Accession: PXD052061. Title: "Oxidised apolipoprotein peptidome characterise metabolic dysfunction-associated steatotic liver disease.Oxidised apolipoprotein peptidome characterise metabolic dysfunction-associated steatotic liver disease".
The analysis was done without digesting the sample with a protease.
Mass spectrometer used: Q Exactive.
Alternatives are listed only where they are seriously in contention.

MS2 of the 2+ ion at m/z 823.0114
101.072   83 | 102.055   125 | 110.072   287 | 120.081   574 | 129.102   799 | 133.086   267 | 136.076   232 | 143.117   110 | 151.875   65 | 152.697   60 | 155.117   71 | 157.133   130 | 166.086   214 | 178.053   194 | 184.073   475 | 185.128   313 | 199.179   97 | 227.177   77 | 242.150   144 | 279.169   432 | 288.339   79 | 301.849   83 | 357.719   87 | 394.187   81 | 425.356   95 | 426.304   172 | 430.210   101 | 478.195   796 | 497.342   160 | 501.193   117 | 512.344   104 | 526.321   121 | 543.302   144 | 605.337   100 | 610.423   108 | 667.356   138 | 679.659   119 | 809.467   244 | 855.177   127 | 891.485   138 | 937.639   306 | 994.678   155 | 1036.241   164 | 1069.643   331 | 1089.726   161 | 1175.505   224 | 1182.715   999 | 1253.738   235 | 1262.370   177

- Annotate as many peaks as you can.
  1182.715 b12
120.081 immonium F
279.169 y2
937.639 b9
166.086 y1
426.304 b4
497.342 b5
994.678 b10
242.150 int GLA
610.423 b6

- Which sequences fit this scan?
  AKLIALTLLGMGLALF, 0.99

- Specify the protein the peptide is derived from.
  Serum paraoxonase/arylesterase 1 (PON1, P27169), residues 2 to 17.

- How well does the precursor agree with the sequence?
  The computed m/z is 823.0097; the error is therefore +2.1 ppm.

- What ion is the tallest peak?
  m/z: 1182.715 | Ion: b12 | Description: the first 12 residues (AKLIALTLLGMG), charge 1+

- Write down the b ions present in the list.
  b4, b5, b6, b9, b10 and b12.